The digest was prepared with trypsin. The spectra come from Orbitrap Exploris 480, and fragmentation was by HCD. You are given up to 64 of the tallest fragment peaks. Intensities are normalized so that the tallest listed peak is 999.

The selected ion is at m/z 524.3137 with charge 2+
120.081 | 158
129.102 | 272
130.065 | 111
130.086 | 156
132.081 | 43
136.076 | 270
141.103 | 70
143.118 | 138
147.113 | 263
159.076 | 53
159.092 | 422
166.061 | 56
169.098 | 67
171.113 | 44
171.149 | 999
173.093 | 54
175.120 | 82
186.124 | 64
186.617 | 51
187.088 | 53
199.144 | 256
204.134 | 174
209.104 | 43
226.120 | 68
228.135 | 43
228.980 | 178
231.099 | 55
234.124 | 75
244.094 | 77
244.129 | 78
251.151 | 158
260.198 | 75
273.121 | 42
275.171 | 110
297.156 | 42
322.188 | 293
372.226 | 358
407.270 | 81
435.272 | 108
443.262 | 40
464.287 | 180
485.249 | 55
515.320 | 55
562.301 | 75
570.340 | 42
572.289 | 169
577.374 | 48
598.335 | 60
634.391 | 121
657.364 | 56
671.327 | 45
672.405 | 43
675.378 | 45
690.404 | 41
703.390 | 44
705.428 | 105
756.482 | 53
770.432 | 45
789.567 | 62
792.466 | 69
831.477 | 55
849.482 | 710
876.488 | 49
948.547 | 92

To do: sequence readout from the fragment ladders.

Since the precursor at m/z 524.3137 has charge 2+, its neutral mass is 1046.613 Da.

y series | from C-terminus | start H2O + H+ (19.018):
y1 147.113: +128.095 = K
y2 260.198: +113.085 = L/I
y3 407.270: +147.072 = F
y4 464.287: +57.017 = G
y5 577.374: +113.087 = L/I
y6 634.391: +57.017 = G
y7 705.428: +71.037 = A
y8 792.466: +87.038 = S
y9 849.482: +57.016 = G
y10 948.547: +99.065 = V
Spacing between the final y ion and MH+: 99.07 = V

So the match is VVGSAGIGFIK, and its mass works out to 1046.612 Da. The masses do not tell L from I, so that choice is not read from the ladders.

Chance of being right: 0.99
Interpreted peaks: 120.081: imm F, 129.102: y1-18, 130.086: y1-17, 143.118: internal GI-28, 147.113: y1, 159.076: internal SA, 171.113: internal GI, 171.149: a2, 199.144: b2, 226.120: internal VGS-18, 228.135: internal GIG, 244.129: internal VGS, 260.198: y2, 273.121: internal GSAG, 407.270: y3, 464.287: y4, 577.374: y5, 634.391: y6, 705.428: y7, 770.432: b9-18, 792.466: y8, 831.477: y9-18, 849.482: y9, 948.547: y10